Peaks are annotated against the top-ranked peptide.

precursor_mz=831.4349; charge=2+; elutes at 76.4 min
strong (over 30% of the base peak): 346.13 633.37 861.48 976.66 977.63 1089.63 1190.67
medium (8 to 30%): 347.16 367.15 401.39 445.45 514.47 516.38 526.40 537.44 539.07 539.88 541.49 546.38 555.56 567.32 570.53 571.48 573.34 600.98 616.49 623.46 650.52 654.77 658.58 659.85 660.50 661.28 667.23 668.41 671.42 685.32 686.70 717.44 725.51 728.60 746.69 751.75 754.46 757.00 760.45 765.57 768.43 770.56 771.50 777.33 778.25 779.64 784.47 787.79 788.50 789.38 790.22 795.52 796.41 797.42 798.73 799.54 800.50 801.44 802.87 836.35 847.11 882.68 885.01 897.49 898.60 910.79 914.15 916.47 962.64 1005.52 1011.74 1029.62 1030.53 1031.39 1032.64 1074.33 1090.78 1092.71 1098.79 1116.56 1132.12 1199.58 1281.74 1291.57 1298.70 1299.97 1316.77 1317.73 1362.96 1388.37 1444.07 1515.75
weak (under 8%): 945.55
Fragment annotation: y3 = 346.13, y4 = 445.45, y5 = 546.38, y6 = 633.37, y8 = 861.48, y9 = 976.66, y10 = 1089.63, y11 = 1190.67, b6 = 573.34, b9 = 916.47, b10 = 1029.62, b11 = 1116.56, b13 = 1316.77, b15 = 1515.75, b7-H2O = 668.41, b12-H2O = 1199.58, b13-H2O = 1298.70, y9 isotope = 977.63, b10 isotope = 1030.53, y10 isotope = 1090.78, b13 isotope = 1317.73
Shortlist:
1) AVEATTLDDISTVAQK (0.99)
Elemental formula: C70H120N18O28 | Calculated mass: 1660.8519 Da | Error: +2.0 ppm | Bonds covered: 10 of 15 | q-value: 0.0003 | From protein: Mitochondrial-processing peptidase subunit alpha (LOC123140856, A0A3B5Z2A4) | Residues: 454-469 | Precursor neutral mass: 1660.855 Da | Residues the ladder does not order: A1-T5, A14-Q15

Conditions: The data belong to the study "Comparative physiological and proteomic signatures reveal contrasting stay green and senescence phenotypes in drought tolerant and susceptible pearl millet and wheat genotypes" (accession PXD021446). Species in the dataset: Triticum aestivum and [Pennisetum] glaucum subsp. monodii. Sample conditions: extract: total protein, SDS-PAGE pre-fractionated, in-gel tryptic digest. Enzyme: trypsin. Precursors were fragmented using CID; instrument: LTQ Orbitrap Elite. Fragments were measured at unit resolution, so match them within 0.5 m/z.